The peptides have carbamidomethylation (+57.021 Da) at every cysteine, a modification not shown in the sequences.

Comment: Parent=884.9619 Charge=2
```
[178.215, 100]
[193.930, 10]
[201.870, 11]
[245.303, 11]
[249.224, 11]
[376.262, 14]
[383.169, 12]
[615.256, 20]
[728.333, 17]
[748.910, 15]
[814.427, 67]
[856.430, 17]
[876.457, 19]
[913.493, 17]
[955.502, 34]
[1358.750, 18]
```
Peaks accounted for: 814.427: y7, 913.493: y8, 1358.750: y12, 615.256: b6, 728.333: b7, 856.430: b8, 955.502: b9, 876.457: parent-NH3^2
Matches: {"DSAHGFLKVPPRMDAK": "probable, 90%"}
Modified residues: none; Error: +0.1 ppm; Explained intensity: 53%; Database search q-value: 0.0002; Observed mass: 1767.909 Da

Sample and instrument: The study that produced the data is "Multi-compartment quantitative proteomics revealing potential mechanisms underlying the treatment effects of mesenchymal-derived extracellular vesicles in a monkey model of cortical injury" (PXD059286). The sample material stems from Macaca mulatta. High Select depletion of abundant plasma proteins, detergent-cocktail extraction, precipitation and on-pellet trypsin digestion (SEPOD); nano-LC on 65 cm CSH C18 column, 180 min gradient, Orbitrap Fusion Lumos DDA, 240k MS1, HCD MS2 in Orbitrap. Sample details: material: depleted plasma; health: cortical injury of primary motor cortex; time: 14 days after injury (before second infusion). Peptides were produced with trypsin as the protease. MS/MS on Orbitrap Fusion Lumos, fragmentation by HCD.